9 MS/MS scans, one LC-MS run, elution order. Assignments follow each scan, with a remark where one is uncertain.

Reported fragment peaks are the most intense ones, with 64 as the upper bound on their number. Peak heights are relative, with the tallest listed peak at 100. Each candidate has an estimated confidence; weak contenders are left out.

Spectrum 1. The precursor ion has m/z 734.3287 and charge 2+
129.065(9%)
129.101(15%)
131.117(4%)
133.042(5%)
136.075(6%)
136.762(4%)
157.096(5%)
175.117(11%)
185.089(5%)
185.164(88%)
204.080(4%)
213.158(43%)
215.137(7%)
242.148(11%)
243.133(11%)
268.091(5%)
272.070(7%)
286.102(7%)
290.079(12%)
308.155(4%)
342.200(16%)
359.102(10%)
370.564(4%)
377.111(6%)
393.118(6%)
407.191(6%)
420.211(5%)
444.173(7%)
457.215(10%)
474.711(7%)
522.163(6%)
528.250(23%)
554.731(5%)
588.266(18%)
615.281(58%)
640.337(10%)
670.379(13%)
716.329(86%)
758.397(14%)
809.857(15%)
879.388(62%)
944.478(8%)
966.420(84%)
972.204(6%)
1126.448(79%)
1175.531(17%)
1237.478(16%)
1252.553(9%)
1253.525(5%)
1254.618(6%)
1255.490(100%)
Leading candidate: VIEC[+57.0215]SYTSAD[-18.0106]GQR (prob. 85%)
Elemental formula: C60H94N18O23S | Theoretical neutral mass: 1466.6460 Da | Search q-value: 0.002 | Taxon: Homo sapiens
Peaks accounted for:
  1255.490 y11
  185.164 a2
  716.329 y7
  966.420 y9
  1126.448 y10
  879.388 y8
  615.281 y6
  213.158 b2
  528.250 y5
  1237.478 y11-H2O
  342.200 b3
  290.079 internal EC[+57.0215]
  175.117 y1
  243.133 internal IE
  359.102 internal EC[+57.0215]S-H2O
  457.215 y4
  474.711 y9-H2O^2+
  215.137 internal IE-CO
  272.070 internal EC[+57.0215]-H2O
  136.075 imm(Y)
  377.111 internal EC[+57.0215]S
  133.042 imm(C(cam))

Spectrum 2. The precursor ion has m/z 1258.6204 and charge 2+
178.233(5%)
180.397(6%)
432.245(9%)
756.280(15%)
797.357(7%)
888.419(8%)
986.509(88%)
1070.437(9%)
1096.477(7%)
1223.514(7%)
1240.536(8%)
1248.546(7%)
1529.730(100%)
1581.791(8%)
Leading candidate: unknown

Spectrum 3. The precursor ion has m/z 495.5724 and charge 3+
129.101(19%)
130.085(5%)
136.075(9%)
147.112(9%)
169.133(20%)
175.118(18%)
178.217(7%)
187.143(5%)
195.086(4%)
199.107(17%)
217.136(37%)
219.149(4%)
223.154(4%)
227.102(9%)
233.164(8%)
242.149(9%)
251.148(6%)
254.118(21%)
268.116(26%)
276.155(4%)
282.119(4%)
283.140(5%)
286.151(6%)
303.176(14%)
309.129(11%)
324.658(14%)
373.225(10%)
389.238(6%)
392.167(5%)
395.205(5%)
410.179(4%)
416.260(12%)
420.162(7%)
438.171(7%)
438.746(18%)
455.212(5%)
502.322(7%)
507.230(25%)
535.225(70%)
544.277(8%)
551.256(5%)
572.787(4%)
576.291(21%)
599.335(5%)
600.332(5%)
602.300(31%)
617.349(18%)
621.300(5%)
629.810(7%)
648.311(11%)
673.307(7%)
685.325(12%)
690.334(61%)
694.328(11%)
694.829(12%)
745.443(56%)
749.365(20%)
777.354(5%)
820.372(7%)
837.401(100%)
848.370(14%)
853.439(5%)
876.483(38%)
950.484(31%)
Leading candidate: PENGHIFNC[+57.0215]IQR (prob. 99%)
Elemental formula: C63H97N21O19S | Theoretical neutral mass: 1483.6990 Da | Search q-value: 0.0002 | Taxon: Homo sapiens
Peaks accounted for:
  837.401 y6
  535.225 b5
  690.334 y5
  950.484 y7
  268.116 b5^2+
  507.230 a5
  576.291 y4
  175.118 y1
  199.107 a2
  303.176 y2
  324.658 b6^2+
  685.325 y11-H2O^2+
  694.829 y11^2+ isotope
  416.260 y3
  648.311 b6
  309.129 internal NGH
  694.328 y11^2+
  242.149 internal IQ
  227.102 b2
  544.277 y8^2+
  438.171 internal ENGH
  820.372 y6-NH3
  673.307 y5-NH3
  629.810 y10^2+
  251.148 internal HI
  286.151 y2-NH3
  621.300 y10-NH3^2+
  455.212 b8^2+
  195.086 internal GH
  223.154 internal HI-CO
  572.787 y9^2+

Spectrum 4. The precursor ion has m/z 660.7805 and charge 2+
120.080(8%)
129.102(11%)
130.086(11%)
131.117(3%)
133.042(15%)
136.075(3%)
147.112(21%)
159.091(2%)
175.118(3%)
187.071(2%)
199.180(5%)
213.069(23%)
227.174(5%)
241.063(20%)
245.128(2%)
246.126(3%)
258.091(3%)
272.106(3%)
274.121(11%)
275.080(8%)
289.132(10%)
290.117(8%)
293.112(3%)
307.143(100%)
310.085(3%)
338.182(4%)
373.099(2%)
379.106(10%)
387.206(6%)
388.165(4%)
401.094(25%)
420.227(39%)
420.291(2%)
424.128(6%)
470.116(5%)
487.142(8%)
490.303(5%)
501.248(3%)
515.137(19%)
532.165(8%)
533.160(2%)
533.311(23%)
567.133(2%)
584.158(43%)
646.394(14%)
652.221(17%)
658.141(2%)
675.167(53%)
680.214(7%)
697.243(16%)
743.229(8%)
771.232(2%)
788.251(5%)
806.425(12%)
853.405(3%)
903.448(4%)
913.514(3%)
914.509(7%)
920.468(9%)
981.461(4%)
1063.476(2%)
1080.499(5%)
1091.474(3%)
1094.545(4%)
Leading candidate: no confident match

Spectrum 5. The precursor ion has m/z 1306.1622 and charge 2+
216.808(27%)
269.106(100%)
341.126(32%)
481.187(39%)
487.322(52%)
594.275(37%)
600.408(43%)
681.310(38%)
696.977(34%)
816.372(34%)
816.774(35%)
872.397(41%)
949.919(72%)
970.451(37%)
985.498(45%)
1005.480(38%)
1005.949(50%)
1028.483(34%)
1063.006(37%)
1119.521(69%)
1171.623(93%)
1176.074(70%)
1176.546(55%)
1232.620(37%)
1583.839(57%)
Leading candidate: MHPDLSPHLHTEEC[+57.0215]NVLINLLK as its M+1 isotope (prob. 90%)
Elemental formula: C114H184N32O34S2 | Theoretical neutral mass: 2609.3094 Da | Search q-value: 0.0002 | Taxon: Homo sapiens
Peaks accounted for:
  269.106 b2
  1171.623 y20^2+
  1176.074 b20^2+
  1119.521 b19^2+
  487.322 y4
  1005.949 b17^2+
  600.408 y5
  481.187 b4
  681.310 b6
  594.275 b5
  1232.620 b21^2+
  1028.483 b9

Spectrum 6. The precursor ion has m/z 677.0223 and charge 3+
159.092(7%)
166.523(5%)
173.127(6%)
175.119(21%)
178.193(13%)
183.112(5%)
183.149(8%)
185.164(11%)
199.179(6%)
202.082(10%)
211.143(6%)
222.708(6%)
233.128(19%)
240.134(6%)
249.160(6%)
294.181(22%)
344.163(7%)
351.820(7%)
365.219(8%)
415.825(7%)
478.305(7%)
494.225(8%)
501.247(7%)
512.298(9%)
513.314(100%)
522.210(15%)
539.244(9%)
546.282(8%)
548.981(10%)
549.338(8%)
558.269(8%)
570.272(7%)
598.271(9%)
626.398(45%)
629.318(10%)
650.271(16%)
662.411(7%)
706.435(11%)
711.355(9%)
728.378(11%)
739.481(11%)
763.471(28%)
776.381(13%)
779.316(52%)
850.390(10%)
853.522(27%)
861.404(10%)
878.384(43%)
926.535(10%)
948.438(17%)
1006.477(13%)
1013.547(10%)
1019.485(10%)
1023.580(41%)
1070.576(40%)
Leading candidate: C[+57.0215]LQ[-17.0265]HQEVKPYTLALAFK (prob. 45%); else C[+57.0215]LQHQ[-17.0265]EVKPYTLALAFK (prob. 30%)
The peaks do not settle the modification site.
Peaks accounted for, assuming the first:
  779.316 b6
  878.384 b7
  1023.580 y9
  763.471 y7
  294.181 y2
  650.271 b5
  522.210 b4
  1006.477 b8
  776.381 b13^2+
  850.390 a7
  926.535 y8
  512.298 y9^2+
  549.338 y5
  365.219 y3
  478.305 y4
  183.112 y3^2+

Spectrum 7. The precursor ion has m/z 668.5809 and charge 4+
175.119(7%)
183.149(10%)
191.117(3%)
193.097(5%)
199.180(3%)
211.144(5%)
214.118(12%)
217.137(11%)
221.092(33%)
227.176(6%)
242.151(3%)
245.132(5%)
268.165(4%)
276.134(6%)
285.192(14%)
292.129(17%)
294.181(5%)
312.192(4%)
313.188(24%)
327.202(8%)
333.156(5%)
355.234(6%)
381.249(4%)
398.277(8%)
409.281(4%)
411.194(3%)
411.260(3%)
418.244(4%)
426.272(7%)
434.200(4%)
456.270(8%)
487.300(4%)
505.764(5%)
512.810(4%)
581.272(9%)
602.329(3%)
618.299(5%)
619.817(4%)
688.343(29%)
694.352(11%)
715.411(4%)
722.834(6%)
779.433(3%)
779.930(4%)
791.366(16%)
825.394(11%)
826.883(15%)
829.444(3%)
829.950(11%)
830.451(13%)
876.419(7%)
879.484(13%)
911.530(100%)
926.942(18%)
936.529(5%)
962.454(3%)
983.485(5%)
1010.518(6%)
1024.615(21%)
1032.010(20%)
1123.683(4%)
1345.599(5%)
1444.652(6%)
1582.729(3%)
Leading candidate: YGAFGLPITVAHVD[-18.0106]GQTHMLFGSDR (prob. 65%); else YGAFGLPITVAHVDGQT[-18.0106]HMLFGSDR (prob. 25%)
The peaks do not settle the modification site.
Taxon: Homo sapiens
Peaks accounted for, assuming the first:
  221.092 b2
  688.343 y19^3+
  1032.010 y19^2+
  926.942 y17^2+
  292.129 b3
  791.366 y14^2+
  826.883 y15^2+
  694.352 y6
  825.394 y7
  581.272 y5
  175.119 y1
  876.419 y16^2+
  276.134 internal GAF
  1444.652 y13
  722.834 y13^2+
  618.299 y17^3+
  1345.599 y12
  333.156 internal GAFG
  193.097 a2
  983.485 y18^2+
  294.181 internal PIT-H2O
  434.200 y4
  312.192 internal PIT
  268.165 internal GLP
  381.249 internal GLPI
  962.454 y8
  411.260 internal PITV

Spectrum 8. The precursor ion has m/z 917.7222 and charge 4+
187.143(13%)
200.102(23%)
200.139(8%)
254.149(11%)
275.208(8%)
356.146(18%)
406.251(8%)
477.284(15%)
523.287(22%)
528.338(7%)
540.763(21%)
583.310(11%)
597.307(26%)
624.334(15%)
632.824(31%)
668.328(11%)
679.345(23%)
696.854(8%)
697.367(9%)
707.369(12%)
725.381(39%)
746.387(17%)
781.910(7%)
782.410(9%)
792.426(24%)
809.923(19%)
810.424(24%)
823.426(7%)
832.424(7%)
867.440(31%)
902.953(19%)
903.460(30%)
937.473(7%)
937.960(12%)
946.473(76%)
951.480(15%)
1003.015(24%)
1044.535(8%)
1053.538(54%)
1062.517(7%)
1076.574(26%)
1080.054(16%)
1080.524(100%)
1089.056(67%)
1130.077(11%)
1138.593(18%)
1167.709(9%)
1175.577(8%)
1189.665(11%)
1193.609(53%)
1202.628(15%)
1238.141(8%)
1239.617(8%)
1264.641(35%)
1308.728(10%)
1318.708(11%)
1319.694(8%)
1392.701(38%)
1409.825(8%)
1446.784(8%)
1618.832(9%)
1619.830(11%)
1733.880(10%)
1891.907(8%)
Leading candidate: QLC[+57.0215]EVLQNKFGC[+57.0215]ISTLVSPVQEGNSKSLQVFR as its M+2 isotope (prob. 40%)
Peaks accounted for:
  1392.701 y12
  1264.641 y11
  632.824 y11^2+
  746.387 y13^2+
  1891.907 b16
  696.854 y12^2+

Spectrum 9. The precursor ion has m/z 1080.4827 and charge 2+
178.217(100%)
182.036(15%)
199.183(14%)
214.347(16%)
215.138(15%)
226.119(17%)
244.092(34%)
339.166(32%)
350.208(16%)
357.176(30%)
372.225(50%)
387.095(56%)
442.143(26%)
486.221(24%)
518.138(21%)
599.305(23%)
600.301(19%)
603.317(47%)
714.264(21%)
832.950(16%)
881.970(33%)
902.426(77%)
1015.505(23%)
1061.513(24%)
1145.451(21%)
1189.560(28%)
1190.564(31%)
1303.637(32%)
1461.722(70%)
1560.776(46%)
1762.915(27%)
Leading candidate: C[+57.0215]EN[-17.0265]MITIENGIPSDPLDMK (prob. 40%)
Peaks accounted for:
  902.426 y8
  387.095 b3
  603.317 y5
  339.166 internal IEN-H2O
  357.176 internal IEN
  1015.505 y9
  714.264 b6-H2O
  1145.451 b10
  518.138 b4

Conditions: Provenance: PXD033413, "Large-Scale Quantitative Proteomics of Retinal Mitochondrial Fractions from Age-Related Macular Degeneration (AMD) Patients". The origin of the sample is Homo sapiens. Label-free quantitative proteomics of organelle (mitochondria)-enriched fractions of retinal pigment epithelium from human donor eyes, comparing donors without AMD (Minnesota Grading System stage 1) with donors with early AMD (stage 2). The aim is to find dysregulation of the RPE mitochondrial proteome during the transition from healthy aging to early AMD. Sample details: material: retinal pigment epithelium, organelle-enriched fraction; clinical group: no AMD (Minnesota Grading System stage 1). Digested with trypsin. For these measurements the instrument was Orbitrap Fusion Lumos.